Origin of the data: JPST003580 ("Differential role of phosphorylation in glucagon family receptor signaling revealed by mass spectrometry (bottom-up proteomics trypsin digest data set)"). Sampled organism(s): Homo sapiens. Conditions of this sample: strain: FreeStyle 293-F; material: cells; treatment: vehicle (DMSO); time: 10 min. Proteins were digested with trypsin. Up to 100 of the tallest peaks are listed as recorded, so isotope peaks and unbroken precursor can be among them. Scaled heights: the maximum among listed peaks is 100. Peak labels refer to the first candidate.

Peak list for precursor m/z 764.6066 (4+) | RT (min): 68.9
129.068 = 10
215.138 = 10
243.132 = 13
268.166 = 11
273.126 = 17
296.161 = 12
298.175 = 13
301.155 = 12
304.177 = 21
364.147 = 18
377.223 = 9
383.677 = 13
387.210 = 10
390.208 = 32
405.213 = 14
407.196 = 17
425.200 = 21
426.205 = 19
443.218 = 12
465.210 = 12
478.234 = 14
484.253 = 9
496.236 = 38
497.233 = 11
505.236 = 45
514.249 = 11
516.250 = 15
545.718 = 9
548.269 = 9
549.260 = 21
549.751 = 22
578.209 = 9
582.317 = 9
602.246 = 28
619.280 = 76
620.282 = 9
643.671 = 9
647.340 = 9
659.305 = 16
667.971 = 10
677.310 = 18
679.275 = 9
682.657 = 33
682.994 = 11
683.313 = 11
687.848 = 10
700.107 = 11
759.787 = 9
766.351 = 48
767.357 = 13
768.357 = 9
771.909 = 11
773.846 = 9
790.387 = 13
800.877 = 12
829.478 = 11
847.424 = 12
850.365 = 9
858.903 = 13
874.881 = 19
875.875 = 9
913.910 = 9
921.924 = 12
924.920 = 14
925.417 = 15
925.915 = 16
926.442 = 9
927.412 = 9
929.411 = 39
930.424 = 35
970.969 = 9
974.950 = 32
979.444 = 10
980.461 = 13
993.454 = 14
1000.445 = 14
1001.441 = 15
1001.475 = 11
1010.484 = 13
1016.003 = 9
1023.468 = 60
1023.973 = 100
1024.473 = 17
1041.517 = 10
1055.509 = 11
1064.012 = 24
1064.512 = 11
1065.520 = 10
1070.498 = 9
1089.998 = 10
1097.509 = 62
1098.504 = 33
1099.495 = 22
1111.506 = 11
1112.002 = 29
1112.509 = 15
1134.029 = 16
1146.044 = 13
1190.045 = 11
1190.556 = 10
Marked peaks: nothing assigned
Best hit: no confident match
Measured neutral mass: 3054.397 Da